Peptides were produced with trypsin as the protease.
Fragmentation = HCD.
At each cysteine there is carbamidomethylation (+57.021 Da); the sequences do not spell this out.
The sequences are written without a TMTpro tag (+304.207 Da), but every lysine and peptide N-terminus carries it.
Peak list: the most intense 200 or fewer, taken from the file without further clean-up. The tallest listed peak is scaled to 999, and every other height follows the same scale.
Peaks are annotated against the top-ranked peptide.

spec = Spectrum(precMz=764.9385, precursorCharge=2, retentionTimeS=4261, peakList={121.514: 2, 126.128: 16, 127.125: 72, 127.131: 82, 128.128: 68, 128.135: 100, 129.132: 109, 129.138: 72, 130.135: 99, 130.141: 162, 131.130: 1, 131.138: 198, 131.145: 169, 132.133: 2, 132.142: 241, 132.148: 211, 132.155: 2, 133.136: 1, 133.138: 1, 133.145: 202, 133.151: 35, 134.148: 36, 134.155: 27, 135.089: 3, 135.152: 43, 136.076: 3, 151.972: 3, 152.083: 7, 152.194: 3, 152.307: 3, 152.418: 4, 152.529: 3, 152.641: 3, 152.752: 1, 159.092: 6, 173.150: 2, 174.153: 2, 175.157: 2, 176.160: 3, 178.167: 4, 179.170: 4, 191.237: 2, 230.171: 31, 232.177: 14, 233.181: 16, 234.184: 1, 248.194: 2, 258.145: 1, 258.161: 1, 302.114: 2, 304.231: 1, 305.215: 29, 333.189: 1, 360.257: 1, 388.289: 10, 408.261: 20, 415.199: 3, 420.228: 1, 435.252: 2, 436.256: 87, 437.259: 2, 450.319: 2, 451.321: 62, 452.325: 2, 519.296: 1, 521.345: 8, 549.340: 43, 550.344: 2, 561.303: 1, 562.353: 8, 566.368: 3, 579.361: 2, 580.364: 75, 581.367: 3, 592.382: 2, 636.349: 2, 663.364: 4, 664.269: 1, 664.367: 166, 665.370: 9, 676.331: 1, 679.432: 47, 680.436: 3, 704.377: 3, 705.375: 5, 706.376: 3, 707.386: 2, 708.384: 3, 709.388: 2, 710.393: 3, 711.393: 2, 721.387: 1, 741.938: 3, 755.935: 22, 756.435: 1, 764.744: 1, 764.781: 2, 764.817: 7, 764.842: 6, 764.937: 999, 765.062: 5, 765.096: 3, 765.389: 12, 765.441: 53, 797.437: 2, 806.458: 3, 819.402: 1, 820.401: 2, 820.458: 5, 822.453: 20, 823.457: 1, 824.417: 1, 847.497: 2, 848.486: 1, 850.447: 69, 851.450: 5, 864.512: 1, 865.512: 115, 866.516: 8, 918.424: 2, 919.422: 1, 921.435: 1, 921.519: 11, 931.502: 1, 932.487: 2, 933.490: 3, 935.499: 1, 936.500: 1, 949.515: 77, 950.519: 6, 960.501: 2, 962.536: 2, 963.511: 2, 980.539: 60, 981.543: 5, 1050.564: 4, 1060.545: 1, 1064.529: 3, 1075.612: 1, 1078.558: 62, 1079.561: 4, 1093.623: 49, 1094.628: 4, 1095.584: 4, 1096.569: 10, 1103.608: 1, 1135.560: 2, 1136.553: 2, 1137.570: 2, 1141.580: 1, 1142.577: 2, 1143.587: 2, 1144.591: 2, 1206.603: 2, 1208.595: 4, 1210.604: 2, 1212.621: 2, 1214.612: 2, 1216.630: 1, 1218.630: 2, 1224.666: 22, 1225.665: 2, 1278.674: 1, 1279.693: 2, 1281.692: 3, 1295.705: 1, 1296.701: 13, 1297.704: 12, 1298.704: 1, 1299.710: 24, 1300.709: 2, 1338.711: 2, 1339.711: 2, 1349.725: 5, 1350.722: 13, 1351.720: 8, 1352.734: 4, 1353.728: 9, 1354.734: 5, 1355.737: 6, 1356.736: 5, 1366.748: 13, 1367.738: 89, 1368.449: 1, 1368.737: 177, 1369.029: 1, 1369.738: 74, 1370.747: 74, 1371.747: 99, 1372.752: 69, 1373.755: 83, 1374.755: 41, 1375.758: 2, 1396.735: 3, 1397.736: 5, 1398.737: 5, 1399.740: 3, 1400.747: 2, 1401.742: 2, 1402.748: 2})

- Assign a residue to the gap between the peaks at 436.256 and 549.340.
  Gap 113.084: leucine or isoleucine (L/I), residue mass 113.084.

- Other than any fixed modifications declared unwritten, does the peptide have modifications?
  No, nothing to report.

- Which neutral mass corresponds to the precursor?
  In daltons, 1527.862, from (m/z − 1.00728) × 2.

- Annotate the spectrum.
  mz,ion
451.321,y1
580.364,y2
679.432,y3
865.512,y4
980.539,y5
1093.623,y6
436.256,b1
549.340,b2
664.367,b3
850.447,b4
949.515,b5
1078.558,b6
562.353,y2-H2O
847.497,y4-H2O
848.486,y4-NH3
962.536,y5-H2O
963.511,y5-NH3
1075.612,y6-H2O
931.502,b5-H2O
1060.545,b6-H2O
408.261,a1
521.345,a2
822.453,a4
921.519,a5
1050.564,a6
755.935,prec-H2O++
764.937,prec++
302.114,internal DW
415.199,internal IDW
159.092,W immonium
305.215,tag ion
126.128,tag reporter
127.125,tag reporter
127.131,tag reporter
128.128,tag reporter
128.135,tag reporter
129.132,tag reporter
129.138,tag reporter
130.135,tag reporter
130.141,tag reporter
131.138,tag reporter
131.145,tag reporter
132.133,tag reporter
132.142,tag reporter
132.148,tag reporter
132.155,tag reporter
133.136,tag reporter
133.138,tag reporter
133.145,tag reporter
133.151,tag reporter
134.148,tag reporter
134.155,tag reporter
135.152,tag reporter
437.259,b1 M+1
452.325,y1 M+1
550.344,b2 M+1
581.367,y2 M+1
665.370,b3 M+1
680.436,y3 M+1
756.435,prec-H2O++ M+1
823.457,a4 M+1
851.450,b4 M+1
866.516,y4 M+1
950.519,b5 M+1
981.543,y5 M+1
1079.561,b6 M+1
1094.628,y6 M+1

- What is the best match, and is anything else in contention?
  MIDWVEK, almost certain, 99%

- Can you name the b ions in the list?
  b1, b2, b3, b4, b5 and b6.

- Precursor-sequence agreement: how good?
  Computed m/z 764.9381, giving +0.5 ppm error.